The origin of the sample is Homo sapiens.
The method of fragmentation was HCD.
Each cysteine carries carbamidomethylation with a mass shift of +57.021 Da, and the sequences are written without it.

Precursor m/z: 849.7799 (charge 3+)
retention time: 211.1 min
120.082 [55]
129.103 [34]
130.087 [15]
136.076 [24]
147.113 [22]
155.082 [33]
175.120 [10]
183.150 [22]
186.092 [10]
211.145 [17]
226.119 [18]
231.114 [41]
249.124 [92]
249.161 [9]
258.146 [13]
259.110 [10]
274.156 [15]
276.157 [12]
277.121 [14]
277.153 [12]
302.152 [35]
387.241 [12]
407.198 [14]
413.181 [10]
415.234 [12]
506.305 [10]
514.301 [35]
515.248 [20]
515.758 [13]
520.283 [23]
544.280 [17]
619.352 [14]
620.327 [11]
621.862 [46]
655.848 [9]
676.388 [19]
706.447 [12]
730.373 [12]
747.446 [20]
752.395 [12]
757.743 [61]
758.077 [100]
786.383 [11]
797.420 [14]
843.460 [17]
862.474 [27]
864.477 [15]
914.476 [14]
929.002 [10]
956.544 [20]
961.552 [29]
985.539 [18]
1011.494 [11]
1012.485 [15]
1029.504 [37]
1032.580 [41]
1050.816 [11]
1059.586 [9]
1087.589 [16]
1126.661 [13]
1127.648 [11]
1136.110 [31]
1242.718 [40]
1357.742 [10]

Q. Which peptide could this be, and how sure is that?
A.
#1 EFPGFLENQKDPLAVDKIMKDL [firm]

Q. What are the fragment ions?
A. 619.352 y5+ | 747.446 y6+ | 862.474 y7+ | 961.552 y8+ | 1032.580 y9+ | 1242.718 y11+ | 621.862 y11++ | 1357.742 y12+ | 864.477 y15++ | 929.002 y16++ | 985.539 y17++ | 1087.589 y19++ | 1136.110 y20++ | 757.743 y20+++ | 277.121 b2+ | 1127.648 y10-H2O+ | 259.110 b2-H2O+ | 413.181 b4-H2O+ | 249.124 a2+ | 302.152 int(FPG) | 415.234 int(PGFL) | 544.280 int(PGFLE) | 120.082 immonium F | 758.077 y20+++ isotope